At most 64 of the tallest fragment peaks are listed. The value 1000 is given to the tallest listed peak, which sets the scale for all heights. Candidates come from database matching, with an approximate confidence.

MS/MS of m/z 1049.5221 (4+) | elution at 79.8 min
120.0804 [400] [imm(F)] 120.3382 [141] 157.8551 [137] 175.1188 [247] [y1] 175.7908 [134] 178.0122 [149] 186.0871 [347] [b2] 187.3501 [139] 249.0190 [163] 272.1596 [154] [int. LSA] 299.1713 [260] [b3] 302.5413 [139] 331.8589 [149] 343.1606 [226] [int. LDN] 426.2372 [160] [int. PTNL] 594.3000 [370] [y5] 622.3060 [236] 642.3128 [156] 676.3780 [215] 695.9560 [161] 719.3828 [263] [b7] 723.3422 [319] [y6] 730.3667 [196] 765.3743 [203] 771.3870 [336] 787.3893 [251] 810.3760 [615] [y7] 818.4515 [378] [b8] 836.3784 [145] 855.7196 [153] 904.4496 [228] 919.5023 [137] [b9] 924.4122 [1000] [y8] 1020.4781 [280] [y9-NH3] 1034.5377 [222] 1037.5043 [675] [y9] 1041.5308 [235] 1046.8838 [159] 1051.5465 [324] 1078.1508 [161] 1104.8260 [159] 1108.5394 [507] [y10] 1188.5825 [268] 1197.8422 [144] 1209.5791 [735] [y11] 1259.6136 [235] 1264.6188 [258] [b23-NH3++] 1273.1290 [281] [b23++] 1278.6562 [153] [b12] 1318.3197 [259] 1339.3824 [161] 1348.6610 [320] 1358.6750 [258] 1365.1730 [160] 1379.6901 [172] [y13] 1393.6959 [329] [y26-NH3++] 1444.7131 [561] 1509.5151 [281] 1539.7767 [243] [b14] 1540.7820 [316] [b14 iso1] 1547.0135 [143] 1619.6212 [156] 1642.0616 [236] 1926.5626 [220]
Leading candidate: (+43.01)-AALPSHVVTMLDNFPTNLHPMSQLSAAVTALNSESNFAR (probable)
Modified residues: carbamylation on the N-terminus
Chemical formula: C182H288N52O58S2
Theoretical neutral mass: 4194.0626 Da
Precursor error: -0.8 ppm
Bond coverage: 17 of 38
Source protein: Citrate synthase, mitochondrial (CS, O75390)
Location: 145-183

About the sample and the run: Organism(s): Homo sapiens. Recorded for this sample: clinical group: histologically normal; time: adult; material: CD4+ T cells; extract: basic reversed-phase peptide fractionation; method: basic reversed-phase fractionation, LTQ Orbitrap Elite; fraction: 03. The digest was prepared with trypsin. Fragmentation = HCD.